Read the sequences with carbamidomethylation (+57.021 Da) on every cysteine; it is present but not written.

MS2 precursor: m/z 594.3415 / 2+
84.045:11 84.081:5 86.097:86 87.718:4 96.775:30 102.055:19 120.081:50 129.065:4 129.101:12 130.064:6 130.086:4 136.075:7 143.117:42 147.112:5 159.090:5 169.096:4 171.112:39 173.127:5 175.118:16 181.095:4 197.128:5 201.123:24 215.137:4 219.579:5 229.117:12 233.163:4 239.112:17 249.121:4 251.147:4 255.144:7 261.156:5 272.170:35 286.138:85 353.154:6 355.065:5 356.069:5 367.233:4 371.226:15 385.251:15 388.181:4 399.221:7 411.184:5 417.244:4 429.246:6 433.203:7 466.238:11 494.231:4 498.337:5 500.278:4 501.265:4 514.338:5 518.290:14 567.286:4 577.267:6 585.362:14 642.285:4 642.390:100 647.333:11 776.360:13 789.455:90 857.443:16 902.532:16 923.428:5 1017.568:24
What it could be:
- GLDLFGSLLPR: 99%
Formula: C55H90N14O15
Share of listed intensity explained: 71%
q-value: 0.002
Precursor neutral mass: 1186.668 Da
Cleavage: one end was not made by the enzyme
Residues whose order the peaks leave open: G1-L2
Identified fragments: 642.39 y6, 789.46 y7, 86.10 L/I immonium, 286.14 b3, 120.08 F immonium, 143.12 a2, 171.11 b2, 272.17 y2, 1017.57 y9, 201.12 internal SL, 902.53 y8, 175.12 y1, 371.23 a4, 385.25 y3, 585.36 y5, 229.12 internal LD, 255.14 y2-NH3, 433.20 internal DLFG, 399.22 b4, 173.13 internal SL-CO, 261.16 internal LF, 498.34 y4, 500.28 y9-H2O++, 233.16 internal LF-CO

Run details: Enzyme: trypsin. MS/MS on Q Exactive, fragmentation by HCD.